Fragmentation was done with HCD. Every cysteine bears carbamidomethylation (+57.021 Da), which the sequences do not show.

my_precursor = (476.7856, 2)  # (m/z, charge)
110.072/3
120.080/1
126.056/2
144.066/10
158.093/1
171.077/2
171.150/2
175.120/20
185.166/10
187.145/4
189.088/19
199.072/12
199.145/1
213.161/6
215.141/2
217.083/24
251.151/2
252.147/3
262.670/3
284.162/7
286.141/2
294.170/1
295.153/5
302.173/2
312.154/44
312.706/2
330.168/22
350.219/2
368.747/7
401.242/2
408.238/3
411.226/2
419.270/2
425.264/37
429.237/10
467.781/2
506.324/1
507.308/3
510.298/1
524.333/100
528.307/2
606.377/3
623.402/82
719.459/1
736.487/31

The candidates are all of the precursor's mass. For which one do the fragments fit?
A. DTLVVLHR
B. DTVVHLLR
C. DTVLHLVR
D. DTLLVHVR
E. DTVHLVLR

A fits best.

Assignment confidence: 99%
Assigned peaks: 110.072 imm(H) | 158.093 y1-NH3 | 171.150 internal VV-CO | 175.120 y1 | 185.166 internal LV-CO | 187.145 internal TL-CO | 189.088 a2 | 199.072 b2-H2O | 199.145 internal VV | 213.161 internal LV | 215.141 internal TL | 217.083 b2 | 251.151 internal LH | 262.670 y4++ | 294.170 y2-H2O | 295.153 y2-NH3 | 302.173 a3 | 312.154 b3-H2O | 330.168 b3 | 350.219 internal VLH | 368.747 y6++ | 401.242 a4 | 408.238 y3-NH3 | 411.226 b4-H2O | 419.270 y7++ | 425.264 y3 | 429.237 b4 | 467.781 precursor-H2O++ | 506.324 y4-H2O | 507.308 y4-NH3 | 510.298 b5-H2O | 524.333 y4 | 528.307 b5 | 606.377 y5-NH3 | 623.402 y5 | 719.459 y6-NH3 | 736.487 y6